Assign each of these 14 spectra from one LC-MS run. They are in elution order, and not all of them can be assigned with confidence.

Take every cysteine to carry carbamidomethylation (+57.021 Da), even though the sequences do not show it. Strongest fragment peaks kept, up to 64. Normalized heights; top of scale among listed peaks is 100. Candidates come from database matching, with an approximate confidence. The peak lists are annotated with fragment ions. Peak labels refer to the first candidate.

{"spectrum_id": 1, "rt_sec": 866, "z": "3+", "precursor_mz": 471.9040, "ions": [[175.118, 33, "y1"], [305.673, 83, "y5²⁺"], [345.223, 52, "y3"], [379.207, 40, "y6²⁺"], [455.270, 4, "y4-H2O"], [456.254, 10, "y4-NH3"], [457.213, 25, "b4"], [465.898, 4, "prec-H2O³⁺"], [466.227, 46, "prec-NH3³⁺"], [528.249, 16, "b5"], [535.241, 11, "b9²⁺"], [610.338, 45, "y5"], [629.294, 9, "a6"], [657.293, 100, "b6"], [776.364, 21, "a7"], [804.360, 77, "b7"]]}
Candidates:
  NRGEAEFHQAVR 99%
Error: -0.5 ppm
Matched intensity: 100%
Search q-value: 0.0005
Neutral mass: 1412.690 Da

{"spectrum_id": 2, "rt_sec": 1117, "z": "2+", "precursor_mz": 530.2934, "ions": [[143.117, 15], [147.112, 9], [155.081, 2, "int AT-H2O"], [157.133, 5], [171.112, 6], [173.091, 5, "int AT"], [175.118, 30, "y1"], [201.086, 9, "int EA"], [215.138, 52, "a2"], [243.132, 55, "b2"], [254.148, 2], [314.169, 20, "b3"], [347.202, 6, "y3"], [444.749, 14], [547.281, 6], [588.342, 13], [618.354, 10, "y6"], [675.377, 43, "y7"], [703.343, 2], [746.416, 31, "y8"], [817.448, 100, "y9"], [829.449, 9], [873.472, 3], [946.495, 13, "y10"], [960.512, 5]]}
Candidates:
  IEAAGGTIATR 98%
Error: +0.2 ppm
Matched intensity: 81%
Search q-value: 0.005
Neutral mass: 1058.572 Da

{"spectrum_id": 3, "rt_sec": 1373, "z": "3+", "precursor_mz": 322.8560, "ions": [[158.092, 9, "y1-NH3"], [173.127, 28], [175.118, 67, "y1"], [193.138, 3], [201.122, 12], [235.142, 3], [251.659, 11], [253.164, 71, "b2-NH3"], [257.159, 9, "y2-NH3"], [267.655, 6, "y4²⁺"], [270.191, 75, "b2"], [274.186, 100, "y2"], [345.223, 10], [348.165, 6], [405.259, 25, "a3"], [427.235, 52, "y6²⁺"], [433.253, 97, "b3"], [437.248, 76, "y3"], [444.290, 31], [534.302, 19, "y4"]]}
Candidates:
  IRYPYVR 98%
Error: +1.5 ppm
Matched intensity: 85%
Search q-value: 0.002
Neutral mass: 965.546 Da

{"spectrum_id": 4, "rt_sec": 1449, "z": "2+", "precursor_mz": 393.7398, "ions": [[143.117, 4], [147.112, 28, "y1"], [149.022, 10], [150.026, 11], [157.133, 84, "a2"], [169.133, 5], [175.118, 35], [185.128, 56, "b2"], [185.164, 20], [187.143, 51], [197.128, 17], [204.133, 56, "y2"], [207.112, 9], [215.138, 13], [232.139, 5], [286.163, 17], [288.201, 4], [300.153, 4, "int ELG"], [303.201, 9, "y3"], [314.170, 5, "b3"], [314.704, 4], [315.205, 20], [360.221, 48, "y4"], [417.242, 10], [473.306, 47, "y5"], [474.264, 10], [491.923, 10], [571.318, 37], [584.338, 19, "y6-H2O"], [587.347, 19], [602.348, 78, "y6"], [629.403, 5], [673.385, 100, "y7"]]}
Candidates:
  LAELGVGK 98%
Error: +0.4 ppm
Matched intensity: 63%
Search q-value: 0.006
Neutral mass: 785.465 Da

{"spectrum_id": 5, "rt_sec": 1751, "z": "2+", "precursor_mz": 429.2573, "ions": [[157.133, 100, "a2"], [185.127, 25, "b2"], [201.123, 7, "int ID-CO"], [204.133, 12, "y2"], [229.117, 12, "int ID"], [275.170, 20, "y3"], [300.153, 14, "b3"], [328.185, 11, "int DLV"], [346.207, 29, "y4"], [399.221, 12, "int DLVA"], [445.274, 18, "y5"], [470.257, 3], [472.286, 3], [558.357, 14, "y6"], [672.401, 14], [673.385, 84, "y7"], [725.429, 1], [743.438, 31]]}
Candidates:
  AIDLVAAGK 98%
Error: -2.1 ppm
Matched intensity: 87%
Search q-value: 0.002
Neutral mass: 856.500 Da

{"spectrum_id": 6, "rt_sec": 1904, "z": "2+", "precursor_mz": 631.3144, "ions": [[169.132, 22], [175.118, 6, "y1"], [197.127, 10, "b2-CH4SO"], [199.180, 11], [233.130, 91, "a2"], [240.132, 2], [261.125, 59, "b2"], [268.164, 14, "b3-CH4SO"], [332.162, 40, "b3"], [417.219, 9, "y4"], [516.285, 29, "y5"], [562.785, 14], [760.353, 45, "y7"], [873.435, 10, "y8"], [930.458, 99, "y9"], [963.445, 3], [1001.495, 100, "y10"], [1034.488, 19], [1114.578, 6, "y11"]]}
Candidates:
  M(+15.99)LAGLEDVNAGR 99%
Error: +0.8 ppm
Matched intensity: 88%
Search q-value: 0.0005
Neutral mass: 1260.614 Da

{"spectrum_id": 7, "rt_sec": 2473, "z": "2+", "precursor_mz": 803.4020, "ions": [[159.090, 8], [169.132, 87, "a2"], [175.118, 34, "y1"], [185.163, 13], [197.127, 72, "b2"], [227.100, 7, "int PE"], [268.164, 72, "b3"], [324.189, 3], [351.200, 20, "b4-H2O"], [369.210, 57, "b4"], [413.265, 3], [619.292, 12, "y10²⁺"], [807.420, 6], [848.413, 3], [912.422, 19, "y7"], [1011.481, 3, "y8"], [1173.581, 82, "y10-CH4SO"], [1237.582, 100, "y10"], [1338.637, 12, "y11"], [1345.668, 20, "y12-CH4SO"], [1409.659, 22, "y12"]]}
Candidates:
  PVATPEVYAQM(+15.99)IDR 60%
  PVATPEVYAQM(+15.99)LDR 25%
The sequence fits with Ile and with Leu.
Neutral mass: 1604.789 Da

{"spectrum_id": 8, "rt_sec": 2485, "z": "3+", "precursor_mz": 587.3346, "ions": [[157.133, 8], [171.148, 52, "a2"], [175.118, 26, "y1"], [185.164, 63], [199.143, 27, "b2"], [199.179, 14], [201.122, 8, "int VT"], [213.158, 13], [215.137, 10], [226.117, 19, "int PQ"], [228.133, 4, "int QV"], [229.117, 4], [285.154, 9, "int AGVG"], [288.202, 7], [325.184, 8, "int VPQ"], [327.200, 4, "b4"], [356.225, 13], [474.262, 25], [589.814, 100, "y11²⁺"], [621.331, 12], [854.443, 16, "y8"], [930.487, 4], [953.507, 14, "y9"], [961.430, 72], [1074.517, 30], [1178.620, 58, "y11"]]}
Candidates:
  VVAGVGVPQVTAIHDAAR 90%
Error: +4.5 ppm
Matched intensity: 55%
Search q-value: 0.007
Neutral mass: 1758.982 Da

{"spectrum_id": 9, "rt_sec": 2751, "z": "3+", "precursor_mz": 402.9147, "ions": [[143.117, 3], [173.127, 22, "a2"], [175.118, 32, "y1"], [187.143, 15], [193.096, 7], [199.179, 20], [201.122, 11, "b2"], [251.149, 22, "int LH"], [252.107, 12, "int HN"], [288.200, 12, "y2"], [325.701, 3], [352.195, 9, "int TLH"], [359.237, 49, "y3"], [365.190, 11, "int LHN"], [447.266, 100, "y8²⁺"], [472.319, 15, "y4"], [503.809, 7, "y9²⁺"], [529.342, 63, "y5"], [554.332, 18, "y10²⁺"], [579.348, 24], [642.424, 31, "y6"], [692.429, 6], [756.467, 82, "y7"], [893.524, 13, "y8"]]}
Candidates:
  VTLHNLGLALR 99%
Error: -1.8 ppm
Matched intensity: 87%
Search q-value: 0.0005
Neutral mass: 1205.722 Da

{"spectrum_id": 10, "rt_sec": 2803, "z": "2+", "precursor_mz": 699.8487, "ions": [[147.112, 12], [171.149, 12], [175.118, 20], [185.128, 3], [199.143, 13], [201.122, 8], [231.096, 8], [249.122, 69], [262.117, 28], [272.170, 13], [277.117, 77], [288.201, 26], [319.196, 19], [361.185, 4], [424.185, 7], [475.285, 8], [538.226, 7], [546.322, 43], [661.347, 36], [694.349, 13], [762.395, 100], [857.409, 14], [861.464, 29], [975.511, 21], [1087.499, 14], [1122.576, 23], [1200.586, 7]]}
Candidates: unidentified
Neutral mass: 1397.683 Da

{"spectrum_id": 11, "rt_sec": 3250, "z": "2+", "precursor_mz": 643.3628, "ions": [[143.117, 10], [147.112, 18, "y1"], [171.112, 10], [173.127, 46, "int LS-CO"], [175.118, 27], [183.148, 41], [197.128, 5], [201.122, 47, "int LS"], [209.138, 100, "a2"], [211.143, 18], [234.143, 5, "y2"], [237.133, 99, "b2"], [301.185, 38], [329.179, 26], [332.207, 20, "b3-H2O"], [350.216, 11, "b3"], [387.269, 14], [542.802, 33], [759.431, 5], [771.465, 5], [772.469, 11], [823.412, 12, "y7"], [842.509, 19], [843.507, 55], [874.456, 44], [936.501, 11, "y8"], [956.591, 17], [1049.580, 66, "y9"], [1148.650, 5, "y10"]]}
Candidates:
  HVLIVFDDLSK 95%
Error: +2.5 ppm
Matched intensity: 54%
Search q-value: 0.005
Neutral mass: 1284.711 Da

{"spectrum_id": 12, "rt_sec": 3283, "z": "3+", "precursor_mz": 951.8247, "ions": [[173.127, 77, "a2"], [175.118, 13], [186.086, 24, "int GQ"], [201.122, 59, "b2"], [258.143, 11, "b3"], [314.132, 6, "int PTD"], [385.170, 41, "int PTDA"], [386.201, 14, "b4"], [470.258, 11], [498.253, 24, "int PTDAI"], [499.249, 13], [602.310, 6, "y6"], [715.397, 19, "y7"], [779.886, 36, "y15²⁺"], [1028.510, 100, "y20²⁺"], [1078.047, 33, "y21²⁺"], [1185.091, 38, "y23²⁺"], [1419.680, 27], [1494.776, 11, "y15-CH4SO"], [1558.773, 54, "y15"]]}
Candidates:
  TVGQVDVVPTDAIPADKM(+15.99)GLDIGPATEK 90%
Error: +1.6 ppm
Matched intensity: 90%
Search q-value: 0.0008
Neutral mass: 2852.452 Da

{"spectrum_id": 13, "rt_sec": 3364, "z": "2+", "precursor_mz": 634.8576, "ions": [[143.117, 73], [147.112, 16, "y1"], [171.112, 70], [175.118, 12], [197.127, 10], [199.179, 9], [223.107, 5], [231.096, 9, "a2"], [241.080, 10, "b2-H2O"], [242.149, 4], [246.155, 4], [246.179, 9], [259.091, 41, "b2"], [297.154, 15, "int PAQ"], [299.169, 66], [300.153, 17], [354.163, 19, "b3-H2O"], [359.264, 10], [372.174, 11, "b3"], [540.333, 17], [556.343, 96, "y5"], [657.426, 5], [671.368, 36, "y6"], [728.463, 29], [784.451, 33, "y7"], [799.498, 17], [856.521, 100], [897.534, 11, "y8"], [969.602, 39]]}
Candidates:
  EELLIDPAQLK 99%
Error: -1.4 ppm
Matched intensity: 38%
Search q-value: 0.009
Neutral mass: 1267.701 Da
Likely interfering peptide: GIQLGAANALLVK, charge 2, m/z 634.39; its peaks: b2 171.112, y2 246.179, b3 299.169, y3 359.264, y6 657.426, y7 728.463, y8 799.498, y9 856.521, y10 969.602

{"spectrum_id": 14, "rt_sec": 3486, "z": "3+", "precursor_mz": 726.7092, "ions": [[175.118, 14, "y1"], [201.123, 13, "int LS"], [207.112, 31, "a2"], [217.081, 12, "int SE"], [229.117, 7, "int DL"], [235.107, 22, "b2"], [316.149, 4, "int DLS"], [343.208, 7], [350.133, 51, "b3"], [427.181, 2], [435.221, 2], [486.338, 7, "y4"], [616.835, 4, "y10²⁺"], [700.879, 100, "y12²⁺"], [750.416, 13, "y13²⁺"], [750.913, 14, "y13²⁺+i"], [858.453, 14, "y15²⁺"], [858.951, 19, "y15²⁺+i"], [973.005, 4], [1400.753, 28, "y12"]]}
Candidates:
  YADLSEVPATECLKDVVIR 90%
Error: +0.9 ppm
Matched intensity: 96%
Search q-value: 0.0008
Neutral mass: 2177.106 Da

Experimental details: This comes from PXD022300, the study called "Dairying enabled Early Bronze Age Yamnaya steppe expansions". Sample conditions: organism: Homo sapiens; material: dental calculus (ancient). Digest: trypsin. MS instrument: Q Exactive HF.